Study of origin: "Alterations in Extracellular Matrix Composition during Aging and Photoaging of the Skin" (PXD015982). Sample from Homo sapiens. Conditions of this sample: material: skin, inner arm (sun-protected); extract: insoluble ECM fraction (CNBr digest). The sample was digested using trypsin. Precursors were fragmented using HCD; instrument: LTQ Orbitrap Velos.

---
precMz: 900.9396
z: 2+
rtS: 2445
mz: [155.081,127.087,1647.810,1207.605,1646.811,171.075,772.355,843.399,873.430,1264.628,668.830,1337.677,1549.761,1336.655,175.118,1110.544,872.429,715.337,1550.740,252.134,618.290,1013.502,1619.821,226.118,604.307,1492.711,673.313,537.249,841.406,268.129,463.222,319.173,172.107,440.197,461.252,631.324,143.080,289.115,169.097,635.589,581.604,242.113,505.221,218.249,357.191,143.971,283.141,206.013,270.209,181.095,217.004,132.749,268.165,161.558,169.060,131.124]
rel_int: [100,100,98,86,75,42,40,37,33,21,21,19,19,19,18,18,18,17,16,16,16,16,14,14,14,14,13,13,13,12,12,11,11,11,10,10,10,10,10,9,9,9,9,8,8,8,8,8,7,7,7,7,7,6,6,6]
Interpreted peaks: 127.09 (a2), 143.08 (internal-P(ox)G-CO), 155.08 (b2), 171.08 (internal-P(ox)G), 175.12 (y1), 226.12 (internal-AGP), 252.13 (b3), 268.13 (internal-GPP(ox)), 268.17 (internal-PGL), 319.17 (y3), 440.20 (internal-PGPMG), 537.25 (b6), 604.31 (y13^2), 618.29 (y6), 673.31 (b8-H2O), 715.34 (y7), 772.36 (y8), 843.40 (y9), 872.43 (y19^2), 1013.50 (y11), 1110.54 (y12), 1207.61 (y13), 1264.63 (y14), 1492.71 (y16), 1549.76 (y17), 1646.81 (y18), 1647.81 (y18 M+1)
Candidate peptides: {"GPPGPMGPPGLAGPP(ox)GESGR": 0.70}
Measured neutral mass: 1799.865 Da